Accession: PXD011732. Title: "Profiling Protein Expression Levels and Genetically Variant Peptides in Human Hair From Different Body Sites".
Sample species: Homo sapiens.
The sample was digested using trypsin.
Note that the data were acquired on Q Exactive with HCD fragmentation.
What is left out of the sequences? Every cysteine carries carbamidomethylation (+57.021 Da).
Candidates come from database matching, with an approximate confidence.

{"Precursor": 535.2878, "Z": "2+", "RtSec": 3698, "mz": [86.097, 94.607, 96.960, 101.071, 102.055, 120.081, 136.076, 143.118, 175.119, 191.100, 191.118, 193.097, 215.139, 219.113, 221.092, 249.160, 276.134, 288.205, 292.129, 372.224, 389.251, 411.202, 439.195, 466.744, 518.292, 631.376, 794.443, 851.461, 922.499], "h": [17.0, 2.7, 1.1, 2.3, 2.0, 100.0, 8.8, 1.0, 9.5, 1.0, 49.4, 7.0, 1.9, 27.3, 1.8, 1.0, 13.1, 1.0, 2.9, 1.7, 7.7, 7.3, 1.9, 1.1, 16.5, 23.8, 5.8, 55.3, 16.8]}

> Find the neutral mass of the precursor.
A neutral mass of 1068.561 Da follows from (m/z − 1.00728) × 2.

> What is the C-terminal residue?
Residue: arginine (R).

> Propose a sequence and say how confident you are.
FAGYIETLR
How sure: 0.99

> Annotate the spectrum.
175.119 -> y1 +R, 288.205 -> y2 +L, 389.251 -> y3 +T, 518.292 -> y4 +E, 631.376 -> y5 +I, 794.443 -> y6 +Y, 851.461 -> y7 +G, 922.499 -> y8 +A, 219.113 -> b2 +FA, 276.134 -> b3 +G, 439.195 -> b4 +Y, 372.224 -> y3-NH3, 191.118 -> a2, 411.202 -> a4, 193.097 -> int(GY-CO), 215.139 -> int(TL), 221.092 -> int(GY), 292.129 -> int(AGY), 86.097 -> Imm-L/I, 102.055 -> Imm-E, 120.081 -> Imm-F, 136.076 -> Imm-Y